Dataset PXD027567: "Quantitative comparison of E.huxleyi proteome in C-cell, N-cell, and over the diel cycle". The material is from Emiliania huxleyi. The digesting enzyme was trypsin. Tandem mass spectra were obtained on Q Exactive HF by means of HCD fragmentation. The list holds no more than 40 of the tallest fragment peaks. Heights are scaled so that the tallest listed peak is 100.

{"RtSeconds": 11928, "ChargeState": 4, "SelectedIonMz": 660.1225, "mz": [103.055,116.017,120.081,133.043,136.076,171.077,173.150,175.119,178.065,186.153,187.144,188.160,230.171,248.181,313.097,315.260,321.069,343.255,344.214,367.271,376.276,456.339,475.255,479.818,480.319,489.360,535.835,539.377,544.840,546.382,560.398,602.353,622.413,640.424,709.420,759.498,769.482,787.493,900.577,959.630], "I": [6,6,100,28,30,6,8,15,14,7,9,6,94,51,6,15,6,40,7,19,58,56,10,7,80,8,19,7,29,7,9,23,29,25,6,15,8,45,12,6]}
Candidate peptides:
* [+229.1629]-ILPSFIC[+57.0215]C[+57.0215]TIDEPEK[+229.1629]K[+229.1629] (0.99)
Modifications: a TMT 6/10/11-plex tag on the N-terminus, carbamidomethylation on C7, carbamidomethylation on C8, a TMT 6/10/11-plex tag on K15 and a TMT 6/10/11-plex tag on K16
Molecular formula: C110[13C]12H200N23[15N]3O33S2
Precursor error: +3.1 ppm
Bonds covered: 11 of 15
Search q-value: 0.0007
From protein: Large ribosomal subunit protein uL6c (rpl6, Q4G353)
Neutral mass: 2636.461 Da
Fragment annotation:
  120.081 imm F
  230.171 tag ion
  480.319 y4++
  376.276 y1
  456.339 b2
  787.493 b5
  343.255 b1
  544.840 y5++
  622.413 b4-H2O
  133.043 imm C(cam)
  640.424 b4
  602.353 y6++
  535.835 y5-H2O++
  367.271 y2++
  315.260 a1
  759.498 a5
  900.577 b6
  769.482 b5-H2O
  709.420 y8++
  959.630 y4
  321.069 internal C[+57.0215]C[+57.0215]